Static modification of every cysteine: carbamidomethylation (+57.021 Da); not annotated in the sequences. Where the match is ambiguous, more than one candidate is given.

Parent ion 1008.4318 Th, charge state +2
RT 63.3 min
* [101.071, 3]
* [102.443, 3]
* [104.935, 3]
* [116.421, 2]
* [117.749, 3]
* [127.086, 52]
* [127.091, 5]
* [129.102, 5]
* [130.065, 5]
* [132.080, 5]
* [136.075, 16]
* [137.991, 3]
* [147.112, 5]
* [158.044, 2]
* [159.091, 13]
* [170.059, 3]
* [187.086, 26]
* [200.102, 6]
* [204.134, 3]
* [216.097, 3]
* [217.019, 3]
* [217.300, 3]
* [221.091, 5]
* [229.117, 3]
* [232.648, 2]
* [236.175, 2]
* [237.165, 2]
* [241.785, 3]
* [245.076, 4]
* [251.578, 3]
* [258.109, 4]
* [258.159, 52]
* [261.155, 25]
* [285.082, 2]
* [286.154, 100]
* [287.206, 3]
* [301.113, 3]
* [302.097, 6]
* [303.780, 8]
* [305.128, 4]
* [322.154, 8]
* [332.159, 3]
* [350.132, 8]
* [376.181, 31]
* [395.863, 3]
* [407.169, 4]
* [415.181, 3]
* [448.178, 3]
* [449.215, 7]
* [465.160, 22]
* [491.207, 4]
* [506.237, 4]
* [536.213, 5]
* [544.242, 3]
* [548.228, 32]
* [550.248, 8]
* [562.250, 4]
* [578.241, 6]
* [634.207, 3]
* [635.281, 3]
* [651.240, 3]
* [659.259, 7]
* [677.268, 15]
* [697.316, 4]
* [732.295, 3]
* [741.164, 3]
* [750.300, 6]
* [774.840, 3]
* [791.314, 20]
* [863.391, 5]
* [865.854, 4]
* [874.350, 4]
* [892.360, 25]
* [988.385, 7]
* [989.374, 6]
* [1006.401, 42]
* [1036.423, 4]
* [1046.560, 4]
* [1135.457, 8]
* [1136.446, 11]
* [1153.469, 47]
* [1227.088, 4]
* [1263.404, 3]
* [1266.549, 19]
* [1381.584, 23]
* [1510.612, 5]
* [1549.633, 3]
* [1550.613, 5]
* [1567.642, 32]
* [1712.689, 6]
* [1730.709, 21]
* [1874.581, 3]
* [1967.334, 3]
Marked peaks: y1 (147.112), y2 (204.134), y3 (261.155), y4 (376.181), y5 (491.207), y6 (548.228), y7 (677.268), y8 (791.314), y9 (892.360), y10 (1006.401), y11 (1153.469), y12 (1266.549), y13 (1381.584), y14 (1510.612), y15 (1567.642), y16 (1730.709), y16 2+ (865.854), b2 (286.154), b3 (449.215), b4 (506.237), b5 (635.281), b6 (750.300), b7 (863.391), y1-H2O (129.102), y7-H2O (659.259), y9-H2O (874.350), y10-H2O (988.385), y10-NH3 (989.374), y11-H2O (1135.457), y11-NH3 (1136.446), y15-H2O (1549.633), y15-NH3 (1550.613), y16-H2O (1712.689), b6-H2O (732.295), a2 (258.159), internal NT (216.097), internal YG (221.091), internal DL (229.117), internal ED (245.076), internal NEG (301.113), internal GED (302.097), internal YGE (350.132), internal WYG (407.169), internal GEDL (415.181), internal YGED (465.160), internal WYGE (536.213), imm. Y (136.075), imm. W (159.091)
Rank 1: VWYGEDLFNTNEGDN[+0.9840]GGK
Certainty: 0.99
Modified residues: deamidation on N15
Precursor error: -2.7 ppm
Backbone bonds with an ion: 16 of 17
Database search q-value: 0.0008
Protein: Uncharacterized protein LOC116294986 (LOC116294986, A0A6P8HTI4)
Location: 160-177
Precursor neutral mass: 2014.849 Da
Stretches of unproven order: V1-W2

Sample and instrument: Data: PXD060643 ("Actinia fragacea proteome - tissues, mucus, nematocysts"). The sample under study is from Actinia fragacea. Experimental condition: extract: SDT buffer protein extract, trypsin digest. Digested with trypsin. Instrument used: Q Exactive HF. Fragmentation used: HCD.